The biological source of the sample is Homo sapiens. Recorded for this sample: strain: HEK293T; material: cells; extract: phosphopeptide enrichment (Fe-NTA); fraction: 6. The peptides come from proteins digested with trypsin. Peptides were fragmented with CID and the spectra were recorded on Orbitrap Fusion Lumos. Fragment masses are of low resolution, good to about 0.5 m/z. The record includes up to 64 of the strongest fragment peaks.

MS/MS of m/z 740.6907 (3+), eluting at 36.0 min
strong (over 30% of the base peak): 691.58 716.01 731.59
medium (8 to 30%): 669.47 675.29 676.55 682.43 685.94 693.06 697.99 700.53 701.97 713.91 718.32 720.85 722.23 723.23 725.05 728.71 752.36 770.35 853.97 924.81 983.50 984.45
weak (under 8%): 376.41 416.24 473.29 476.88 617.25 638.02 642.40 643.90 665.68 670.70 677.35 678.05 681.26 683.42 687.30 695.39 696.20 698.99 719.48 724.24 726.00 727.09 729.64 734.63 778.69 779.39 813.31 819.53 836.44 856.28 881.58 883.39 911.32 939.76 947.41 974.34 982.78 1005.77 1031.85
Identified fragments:
693.06	y12++
416.24	b2+
723.23	b5+
836.44	b6+
983.50	b7+
685.94	b11++
752.36	y7-H3PO4+
643.90	y12-H3PO4++
700.53	y13-H3PO4++
853.97	y16-H3PO4++
724.24	b5+ isotope
Interpretation: (+229.16)-ADSGYLFSGSRPPSQVS(+79.97)R, low / (+229.16)-ADSGYLFSGSRPPS(+79.97)QVSR, very low / (+229.16)-ADSGYLFS(+79.97)GSRPPSQVSR, very low / (+229.16)-ADSGYLFSGS(+79.97)RPPSQVSR, very low
Source protein: Transmembrane protein 201 (TMEM201, Q5SNT2)